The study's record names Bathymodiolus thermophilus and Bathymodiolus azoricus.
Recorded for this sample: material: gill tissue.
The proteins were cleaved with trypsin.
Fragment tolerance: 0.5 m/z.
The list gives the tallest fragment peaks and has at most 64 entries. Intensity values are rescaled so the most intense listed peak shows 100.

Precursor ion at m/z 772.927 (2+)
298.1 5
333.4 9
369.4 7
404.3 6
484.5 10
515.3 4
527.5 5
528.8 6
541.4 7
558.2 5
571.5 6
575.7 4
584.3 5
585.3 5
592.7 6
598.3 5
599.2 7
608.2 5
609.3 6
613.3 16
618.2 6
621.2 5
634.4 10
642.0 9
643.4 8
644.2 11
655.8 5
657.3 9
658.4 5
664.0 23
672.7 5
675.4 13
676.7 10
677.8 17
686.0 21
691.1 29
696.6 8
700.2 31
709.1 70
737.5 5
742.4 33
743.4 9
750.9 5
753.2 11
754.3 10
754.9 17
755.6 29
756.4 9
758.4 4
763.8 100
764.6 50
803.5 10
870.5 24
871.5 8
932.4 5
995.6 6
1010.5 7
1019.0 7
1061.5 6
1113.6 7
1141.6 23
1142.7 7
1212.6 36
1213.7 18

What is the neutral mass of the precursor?
The calculation (m/z − 1.00728) × 2 returns 1543.839 Da.

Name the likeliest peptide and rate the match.
VIRDEEKGTIAWK - high

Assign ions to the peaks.
  333.4 y2
  369.4 b3
  404.3 y3
  484.5 b4
  613.3 b5
  618.2 y5
  657.3 y6-H2O
  675.4 y6
  700.2 b12²⁺
  742.4 b6
  743.4 b6 M+1
  763.8 precursor-H2O²⁺
  803.5 y7
  870.5 b7
  871.5 b7 M+1
  932.4 y8
  1010.5 b9-H2O
  1061.5 y9
  1113.6 a10
  1141.6 b10
  1142.7 b10 M+1
  1212.6 b11
  1213.7 b11 M+1